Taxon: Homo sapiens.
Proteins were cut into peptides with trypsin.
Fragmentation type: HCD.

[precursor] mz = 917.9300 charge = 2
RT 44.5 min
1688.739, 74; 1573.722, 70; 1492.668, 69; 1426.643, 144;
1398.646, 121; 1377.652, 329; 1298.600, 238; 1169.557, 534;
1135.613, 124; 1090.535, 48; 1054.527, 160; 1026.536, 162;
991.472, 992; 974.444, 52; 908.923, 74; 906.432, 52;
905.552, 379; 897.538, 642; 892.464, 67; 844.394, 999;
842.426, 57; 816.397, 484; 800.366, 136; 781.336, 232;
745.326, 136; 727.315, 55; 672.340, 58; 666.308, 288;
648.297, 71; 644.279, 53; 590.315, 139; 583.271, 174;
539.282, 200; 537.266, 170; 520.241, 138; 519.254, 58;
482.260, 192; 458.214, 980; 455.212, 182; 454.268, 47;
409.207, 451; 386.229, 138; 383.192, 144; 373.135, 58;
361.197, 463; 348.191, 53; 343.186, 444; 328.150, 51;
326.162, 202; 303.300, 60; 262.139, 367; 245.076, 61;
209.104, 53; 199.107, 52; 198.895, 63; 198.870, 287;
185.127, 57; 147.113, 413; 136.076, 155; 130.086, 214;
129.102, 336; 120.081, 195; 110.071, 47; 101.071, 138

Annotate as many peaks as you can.
147.11 [y1 +K], 262.14 [y2 +D], 409.21 [y3 +F], 537.27 [y4 +Q], 666.31 [y5 +E], 781.34 [y6 +D], 991.47 [y8 +PI], 1090.54 [y9 +V], 1377.65 [y12 +GET], 1492.67 [y13 +N(+0.98)], 343.19 [b2 +WR], 458.21 [b3 +N(+0.98)], 644.28 [b5 +GE], 745.33 [b6 +T], 844.39 [b7 +V], 1054.53 [b9 +PI], 1169.56 [b10 +D], 1298.60 [b11 +E], 1573.72 [b13 +QF], 1688.74 [b14 +D], 129.10 [y1-H2O], 130.09 [y1-NH3], 519.25 [y4-H2O], 520.24 [y4-NH3], 648.30 [y5-H2O], 974.44 [y8-NH3], 326.16 [b2-NH3], 727.32 [b6-H2O], 816.40 [a7], 1026.54 [a9], 908.92 [precursor-H2O 2+], 245.08 [internal DE], 373.14 [internal DEQ], 455.21 [internal PIDE], 583.27 [internal PIDEQ], 101.07 [immonium Q], 120.08 [immonium F]

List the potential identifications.
WRN(+0.98)GETVPIDEQFDK - very strong, 99%